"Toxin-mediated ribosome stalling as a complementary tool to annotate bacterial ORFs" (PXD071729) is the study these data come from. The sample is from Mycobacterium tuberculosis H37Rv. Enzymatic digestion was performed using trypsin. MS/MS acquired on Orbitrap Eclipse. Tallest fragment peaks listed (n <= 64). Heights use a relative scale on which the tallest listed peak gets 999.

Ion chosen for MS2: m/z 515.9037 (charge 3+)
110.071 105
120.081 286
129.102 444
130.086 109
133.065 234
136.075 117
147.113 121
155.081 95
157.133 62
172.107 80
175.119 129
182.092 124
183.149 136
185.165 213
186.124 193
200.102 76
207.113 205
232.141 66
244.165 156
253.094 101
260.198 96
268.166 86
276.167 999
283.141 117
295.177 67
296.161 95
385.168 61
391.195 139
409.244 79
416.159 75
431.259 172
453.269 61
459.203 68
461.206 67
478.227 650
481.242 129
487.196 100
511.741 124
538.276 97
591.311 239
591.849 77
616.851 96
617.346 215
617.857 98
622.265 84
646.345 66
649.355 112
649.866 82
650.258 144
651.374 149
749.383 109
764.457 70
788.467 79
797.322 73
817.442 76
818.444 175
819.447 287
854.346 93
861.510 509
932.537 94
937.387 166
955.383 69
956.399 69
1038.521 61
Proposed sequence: SFDHYFGTLSDTR
Confidence: 99%
Modified residues: none
Backbone bonds with an ion: 9 of 12
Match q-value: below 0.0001
From protein: Phospholipase C B (plcB, P9WIB3)
Location: 64-76
Species: Mycobacterium tuberculosis
Precursor neutral mass: 1544.689 Da
Interpreted peaks: 175.119 = y1, 276.167 = y2, 391.195 = y3, 478.227 = y4, 591.311 = y5, 296.161 = y5++, 749.383 = y7, 487.196 = b4, 650.258 = b5, 797.322 = b6, 854.346 = b7, 955.383 = b8, 461.206 = y4-NH3, 937.387 = b8-H2O, 207.113 = a2, 459.203 = a4, 622.265 = a5, 416.159 = int(DHY), 110.071 = imm H, 120.081 = imm F, 136.075 = imm Y
Probably co-isolated: QAIADGKPILEYVK, charge 3, m/z 515.63; its peaks: 147.113 = y1, 200.102 = b2, 409.244 = y3, 651.374 = y5, 764.457 = y6, 861.510 = y7